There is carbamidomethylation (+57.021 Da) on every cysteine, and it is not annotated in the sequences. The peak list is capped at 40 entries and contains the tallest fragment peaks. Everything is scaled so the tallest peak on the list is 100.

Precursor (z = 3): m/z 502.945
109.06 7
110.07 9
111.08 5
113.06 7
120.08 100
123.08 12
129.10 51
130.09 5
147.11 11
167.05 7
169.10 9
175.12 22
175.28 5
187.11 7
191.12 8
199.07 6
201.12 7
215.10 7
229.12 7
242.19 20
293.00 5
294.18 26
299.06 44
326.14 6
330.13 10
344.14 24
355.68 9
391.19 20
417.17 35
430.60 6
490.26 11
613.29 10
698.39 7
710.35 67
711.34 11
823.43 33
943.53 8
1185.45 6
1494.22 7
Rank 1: VDDILKLPGFDFK
ID confidence: 99%
Modified residues: none
Monoisotopic mass: 1505.8130 Da
Matched intensity: 66%
Cleavages seen: 7 of 12
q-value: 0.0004
Protein match: Methyltransferase FkbM domain-containing protein (MEDL_46342, A0A8S3TIX9)
Position in protein: 590-602
Precursor neutral mass: 1505.813 Da
Residues the ladder does not order: V1-D2, I4-K6, G9-D11
Interpreted peaks:
109.06 7 unknown
110.07 9 unknown
111.08 5 unknown
113.06 7 unknown
120.08 100 imm. F
123.08 12 unknown
129.10 51 y1-H2O+
130.09 5 y1-NH3+
147.11 11 y1+
167.05 7 unknown
169.10 9 unknown
175.12 22 unknown
175.28 5 unknown
187.11 7 a2+
191.12 8 unknown
199.07 6 unknown
201.12 7 unknown
215.10 7 b2+
229.12 7 unknown
242.19 20 internal LK
293.00 5 unknown
294.18 26 y2+
299.06 44 unknown
326.14 6 unknown
330.13 10 b3+
344.14 24 internal DDI
355.68 9 y6++
391.19 20 y3-H2O+
417.17 35 internal PGFD
430.60 6 unknown
490.26 11 unknown
613.29 10 y5+
698.39 7 unknown
710.35 67 y6+
711.34 11 unknown
823.43 33 y7+
943.53 8 unknown
1185.45 6 unknown
1494.22 7 unknown

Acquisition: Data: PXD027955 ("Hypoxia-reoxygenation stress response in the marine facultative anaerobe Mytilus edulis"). Organism(s): Mytilus edulis. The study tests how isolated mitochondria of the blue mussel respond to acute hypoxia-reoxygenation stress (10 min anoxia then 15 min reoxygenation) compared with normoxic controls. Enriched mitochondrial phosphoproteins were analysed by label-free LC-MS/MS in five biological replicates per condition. Conditions of this sample: material: digestive gland mitochondria; extract: phosphoprotein enrichment; treatment: normoxic control. Proteins were subjected to digestion with trypsin. Acquisition was done on Q Exactive.